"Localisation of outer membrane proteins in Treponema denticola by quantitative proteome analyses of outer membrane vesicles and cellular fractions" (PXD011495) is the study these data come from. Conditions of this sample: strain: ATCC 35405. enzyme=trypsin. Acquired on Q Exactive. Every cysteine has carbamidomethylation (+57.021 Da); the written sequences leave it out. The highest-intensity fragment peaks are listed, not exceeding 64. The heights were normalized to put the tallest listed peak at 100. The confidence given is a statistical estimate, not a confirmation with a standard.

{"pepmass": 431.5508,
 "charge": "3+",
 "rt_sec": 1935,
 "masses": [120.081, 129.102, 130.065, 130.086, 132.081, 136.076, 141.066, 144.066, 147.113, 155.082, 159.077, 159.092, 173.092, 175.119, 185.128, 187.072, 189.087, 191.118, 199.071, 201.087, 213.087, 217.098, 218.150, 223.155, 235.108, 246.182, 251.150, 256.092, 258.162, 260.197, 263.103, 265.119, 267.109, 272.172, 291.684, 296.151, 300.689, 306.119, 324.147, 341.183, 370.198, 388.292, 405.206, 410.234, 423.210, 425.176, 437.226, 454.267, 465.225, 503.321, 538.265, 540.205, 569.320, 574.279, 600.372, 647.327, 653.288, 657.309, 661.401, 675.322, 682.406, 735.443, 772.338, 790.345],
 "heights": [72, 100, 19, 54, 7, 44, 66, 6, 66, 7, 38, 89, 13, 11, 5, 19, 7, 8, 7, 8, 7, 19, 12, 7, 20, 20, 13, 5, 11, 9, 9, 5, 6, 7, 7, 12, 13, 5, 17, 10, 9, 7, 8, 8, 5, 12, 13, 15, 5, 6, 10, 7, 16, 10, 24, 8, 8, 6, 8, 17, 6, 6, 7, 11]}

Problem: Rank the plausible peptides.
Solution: ADTGEHIHWVK [99%]

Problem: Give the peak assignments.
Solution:
m/z 129.102: y1-H2O
m/z 159.092: imm. W
m/z 147.113: y1
m/z 130.086: y1-NH3
m/z 159.077: a2
m/z 246.182: y2
m/z 187.072: b2
m/z 569.320: y4
m/z 425.176: internal TGEH
m/z 410.234: y6²⁺
m/z 682.406: y5